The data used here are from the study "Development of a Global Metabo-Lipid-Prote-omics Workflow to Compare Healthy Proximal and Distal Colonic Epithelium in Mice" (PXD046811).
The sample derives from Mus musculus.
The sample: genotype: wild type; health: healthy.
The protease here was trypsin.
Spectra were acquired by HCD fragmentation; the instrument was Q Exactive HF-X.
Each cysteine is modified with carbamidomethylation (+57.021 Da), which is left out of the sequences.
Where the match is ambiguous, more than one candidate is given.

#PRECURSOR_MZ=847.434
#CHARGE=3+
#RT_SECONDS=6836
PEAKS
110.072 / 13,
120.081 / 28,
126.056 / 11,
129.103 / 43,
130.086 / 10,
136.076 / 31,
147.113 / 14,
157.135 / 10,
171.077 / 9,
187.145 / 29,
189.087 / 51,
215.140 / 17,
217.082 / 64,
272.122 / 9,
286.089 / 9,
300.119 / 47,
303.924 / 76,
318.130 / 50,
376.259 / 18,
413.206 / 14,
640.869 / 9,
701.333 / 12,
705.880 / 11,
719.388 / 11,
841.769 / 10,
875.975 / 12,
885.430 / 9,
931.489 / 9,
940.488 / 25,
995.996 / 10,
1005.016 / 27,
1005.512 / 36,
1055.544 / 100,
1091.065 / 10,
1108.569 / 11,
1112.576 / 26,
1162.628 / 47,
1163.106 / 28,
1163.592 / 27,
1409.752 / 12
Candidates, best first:
1. SETITEEELVGLMNKFVEDTKK (0.90)
Mods: none; Theoretical neutral mass: 2539.2727 Da; Matched intensity: 63%; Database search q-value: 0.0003; Source protein: Carbonyl reductase [NADPH] 1 (Cbr1, P48758); Organism: Mus musculus
Assigned peaks: 147.113: y1; 376.259: y3; 719.388: y6; 1409.752: y12; 875.975: y15²⁺; 940.488: y16²⁺; 1005.016: y17²⁺; 1055.544: y18²⁺; 217.082: b2; 318.130: b3; 129.103: y1-H2O; 130.086: y1-NH3; 931.489: y16-H2O²⁺; 300.119: b3-H2O; 413.206: b4-H2O; 189.087: a2; 841.769: precursor-NH3³⁺; 187.145: int TI-CO; 215.140: int TI; 120.081: imm(F); 1005.512: y17²⁺ isotope